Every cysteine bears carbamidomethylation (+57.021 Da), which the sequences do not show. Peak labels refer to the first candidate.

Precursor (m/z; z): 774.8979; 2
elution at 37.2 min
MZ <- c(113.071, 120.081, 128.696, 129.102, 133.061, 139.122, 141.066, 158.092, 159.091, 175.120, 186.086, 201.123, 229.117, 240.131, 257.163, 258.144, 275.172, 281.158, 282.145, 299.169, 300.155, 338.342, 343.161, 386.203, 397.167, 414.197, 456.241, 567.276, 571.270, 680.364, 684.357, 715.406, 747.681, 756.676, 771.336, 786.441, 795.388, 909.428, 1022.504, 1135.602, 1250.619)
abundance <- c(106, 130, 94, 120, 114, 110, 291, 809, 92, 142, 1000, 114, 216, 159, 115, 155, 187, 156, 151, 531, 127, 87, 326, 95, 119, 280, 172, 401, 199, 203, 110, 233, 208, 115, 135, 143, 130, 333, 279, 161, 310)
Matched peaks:
- y1-H2O+, 129.10
- a2+, 158.09
- b2+, 186.09
- internal-ID-CO, 201.12
- internal-ID, 229.12
- y2-NH3+, 258.14
- y2+, 275.17
- b3-H2O+, 281.16
- b3-NH3+, 282.15
- b3+, 299.17
- internal-AID, 300.16
- internal-LND, 343.16
- y3-H2O+, 386.20
- b4-NH3+, 397.17
- b4+, 414.20
- internal-DILN, 456.24
- y4+, 567.28
- y5+, 680.36
- y6+, 795.39
- y7+, 909.43
- y8+, 1022.50
- y9+, 1135.60
- y10+, 1250.62
Suggested sequence: NAIDILNDIYEQK, confident, 99%
Modified residues: none | Mass error: -1.2 ppm | Explained intensity: 71% | Taxon: Plasmodium falciparum | Observed mass: 1547.781 Da

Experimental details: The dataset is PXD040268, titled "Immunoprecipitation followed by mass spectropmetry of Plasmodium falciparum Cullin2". The material is from Plasmodium falciparum 3D7. Recorded for this sample: material: asexual blood-stage parasites (saponin-isolated); genotype: PfCullin-2-cDDHA knock-in (HA-tagged); treatment: bait PfCullin-2-HA; extract: anti-HA immunoprecipitate. For digestion, trypsin was used. Spectra from Q Exactive HF, fragmentation method HCD.